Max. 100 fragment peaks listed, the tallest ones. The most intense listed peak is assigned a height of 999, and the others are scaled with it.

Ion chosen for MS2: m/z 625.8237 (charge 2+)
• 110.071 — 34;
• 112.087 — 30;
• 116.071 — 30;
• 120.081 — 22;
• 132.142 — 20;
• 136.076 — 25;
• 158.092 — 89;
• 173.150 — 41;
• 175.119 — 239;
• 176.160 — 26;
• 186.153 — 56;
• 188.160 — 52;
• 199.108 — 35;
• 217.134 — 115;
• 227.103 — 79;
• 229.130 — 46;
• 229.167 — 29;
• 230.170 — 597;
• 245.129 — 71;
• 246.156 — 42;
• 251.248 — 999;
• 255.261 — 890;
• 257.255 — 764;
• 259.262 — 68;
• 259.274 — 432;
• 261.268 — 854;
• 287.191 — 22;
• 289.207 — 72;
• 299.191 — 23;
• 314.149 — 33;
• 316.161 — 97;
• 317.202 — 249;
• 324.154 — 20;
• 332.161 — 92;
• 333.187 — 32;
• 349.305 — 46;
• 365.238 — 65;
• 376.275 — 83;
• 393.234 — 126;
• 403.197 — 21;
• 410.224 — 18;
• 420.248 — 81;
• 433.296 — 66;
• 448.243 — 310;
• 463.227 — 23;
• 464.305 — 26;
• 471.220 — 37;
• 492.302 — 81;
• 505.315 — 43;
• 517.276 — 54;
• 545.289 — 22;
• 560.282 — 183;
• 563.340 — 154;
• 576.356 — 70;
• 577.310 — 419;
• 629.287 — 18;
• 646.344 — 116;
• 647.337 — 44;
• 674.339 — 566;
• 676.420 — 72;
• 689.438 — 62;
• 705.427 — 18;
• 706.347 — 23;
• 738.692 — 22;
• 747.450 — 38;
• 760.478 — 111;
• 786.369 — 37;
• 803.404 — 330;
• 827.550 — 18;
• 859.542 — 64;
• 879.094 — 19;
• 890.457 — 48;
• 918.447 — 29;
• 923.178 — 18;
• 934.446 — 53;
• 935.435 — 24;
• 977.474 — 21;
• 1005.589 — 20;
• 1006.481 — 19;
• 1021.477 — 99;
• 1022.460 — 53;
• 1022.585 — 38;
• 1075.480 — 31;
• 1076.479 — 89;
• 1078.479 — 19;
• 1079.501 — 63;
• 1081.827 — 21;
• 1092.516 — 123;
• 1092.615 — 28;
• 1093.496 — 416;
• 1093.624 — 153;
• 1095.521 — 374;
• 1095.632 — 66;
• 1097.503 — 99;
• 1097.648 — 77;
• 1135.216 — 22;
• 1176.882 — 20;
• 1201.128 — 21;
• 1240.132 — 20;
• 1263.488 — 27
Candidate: (tmt)-SMPEPFSAR 0.99
Theoretical neutral mass: 1249.6328 Da
Mass error: +0.0 ppm
Matched intensity: 32%
Cleavages seen: 7 of 8
Protein match: Tektin (MGAL_10B026084, A0A8B6GHQ1)
Location: 112-120
Order not shown by the fragments: P5-F6
Fragment matches: 112.087 = imm(R-NH3), 120.081 = imm(F), 158.092 = y1-NH3+, 175.119 = y1+, 229.130 = y2-NH3+, 230.170 = cleaved tag, 246.156 = y2+, 289.207 = a1+, 314.149 = internal-PFS-H2O, 316.161 = y3-NH3+, 317.202 = b1+, 324.154 = internal-PEP, 332.161 = internal-PFS, 333.187 = y3+, 403.197 = internal-PFSA, 420.248 = a2+, 448.243 = b2+, 463.227 = y4-NH3+, 471.220 = internal-PEPF, 560.282 = y5-NH3+, 577.310 = y5+, 646.344 = a4+, 674.339 = b4+, 706.347 = y6+, 803.404 = y7+, 934.446 = y8+

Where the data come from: This one is from Mytilus galloprovincialis. The sample: run type: fraction series; material: gills; mixed conditions: control, solvent control (acetone) and TDCPP 10 µg/L at 7 and 28 days; extract: high pH reversed-phase peptide fraction; fraction: fraction 5. enzyme=trypsin. Instrument | LTQ Orbitrap Elite.